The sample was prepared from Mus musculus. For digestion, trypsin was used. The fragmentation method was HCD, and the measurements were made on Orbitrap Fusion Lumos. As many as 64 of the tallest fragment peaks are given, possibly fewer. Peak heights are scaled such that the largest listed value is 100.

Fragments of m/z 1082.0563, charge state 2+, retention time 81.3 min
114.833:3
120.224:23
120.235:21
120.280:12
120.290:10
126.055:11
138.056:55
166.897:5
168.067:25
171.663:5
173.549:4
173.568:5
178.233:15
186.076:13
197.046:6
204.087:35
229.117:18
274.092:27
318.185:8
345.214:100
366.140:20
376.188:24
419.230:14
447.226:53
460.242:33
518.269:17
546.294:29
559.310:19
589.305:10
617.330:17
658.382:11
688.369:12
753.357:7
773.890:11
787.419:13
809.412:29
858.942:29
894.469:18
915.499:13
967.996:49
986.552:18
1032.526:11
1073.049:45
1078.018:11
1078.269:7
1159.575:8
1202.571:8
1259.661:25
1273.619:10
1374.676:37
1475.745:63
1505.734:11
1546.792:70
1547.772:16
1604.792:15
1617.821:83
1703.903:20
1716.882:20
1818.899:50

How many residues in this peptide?
Length: 20 residues.

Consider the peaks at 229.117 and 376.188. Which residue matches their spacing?
The gap equals 147.071 and corresponds to phenylalanine (F), which has a residue mass of 147.068.

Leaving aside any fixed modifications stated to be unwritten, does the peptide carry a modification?
Yes, the peptide has carbamidomethylation on C10.

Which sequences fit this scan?
- VEFAVAATDC[Carbamidomethyl]IAKEVVDPTK 99%

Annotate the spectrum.
345.214  y3
460.242  y4
559.310  y5
658.382  y6
787.419  y7
915.499  y8
986.552  y9
1259.661  y11
1374.676  y12
1475.745  y13
1546.792  y14
773.890  y14++
1617.821  y15
809.412  y15++
1716.882  y16
858.942  y16++
894.469  y17++
967.996  y18++
1032.526  y19++
229.117  b2
376.188  b3
447.226  b4
546.294  b5
617.330  b6
688.369  b7
1505.734  b14
753.357  b14++
1604.792  b15
1818.899  b17
419.230  a4
1073.049  precursor-H2O++

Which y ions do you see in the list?
y3, y4, y5, y6, y7, y8, y9, y11, y12, y13, y14, y15, y16, y17, y18 and y19.

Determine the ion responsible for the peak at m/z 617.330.
Assignment for m/z 617.330: b6, i.e. the first 6 residues (VEFAVA), charge 1+.

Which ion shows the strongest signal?
It is y3 at m/z 345.214: the last 3 residues (PTK), charge 1+.

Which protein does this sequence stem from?
Alpha-2-HS-glycoprotein (AHSG, P12763, Bos taurus), residues 199 to 218.